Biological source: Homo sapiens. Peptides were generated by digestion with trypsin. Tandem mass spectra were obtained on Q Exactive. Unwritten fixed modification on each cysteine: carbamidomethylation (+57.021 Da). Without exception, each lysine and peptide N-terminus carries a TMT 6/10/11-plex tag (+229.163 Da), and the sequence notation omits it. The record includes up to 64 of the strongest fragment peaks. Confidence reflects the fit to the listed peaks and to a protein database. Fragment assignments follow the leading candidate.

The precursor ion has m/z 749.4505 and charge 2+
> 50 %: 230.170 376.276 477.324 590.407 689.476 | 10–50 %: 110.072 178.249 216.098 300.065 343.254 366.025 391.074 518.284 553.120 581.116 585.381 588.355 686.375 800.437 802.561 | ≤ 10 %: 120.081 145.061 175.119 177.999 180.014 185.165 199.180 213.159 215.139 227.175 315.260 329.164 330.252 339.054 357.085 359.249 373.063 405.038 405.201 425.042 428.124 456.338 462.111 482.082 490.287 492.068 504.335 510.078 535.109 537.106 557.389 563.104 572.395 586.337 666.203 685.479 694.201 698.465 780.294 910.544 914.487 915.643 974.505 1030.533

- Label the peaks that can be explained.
  230.170 [cleaved tag], 315.260 [a1], 343.254 [b1], 359.249 [y1-17], 376.276 [y1], 456.338 [b2], 557.389 [a3], 585.381 [b3], 588.355 [y3], 698.465 [b4], 800.437 [y5], 910.544 [b6]

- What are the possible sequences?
  LLEIPDPDK, confident, 98%

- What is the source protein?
  Nuclear factor NF-kappa-B p105 subunit (NFKB1, P19838), residues 822 to 830.

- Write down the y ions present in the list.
  y1, y3 and y5.

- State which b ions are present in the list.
  b1, b2, b3, b4 and b6.

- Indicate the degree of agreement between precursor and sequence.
  Computed m/z 749.4501, giving +0.6 ppm error.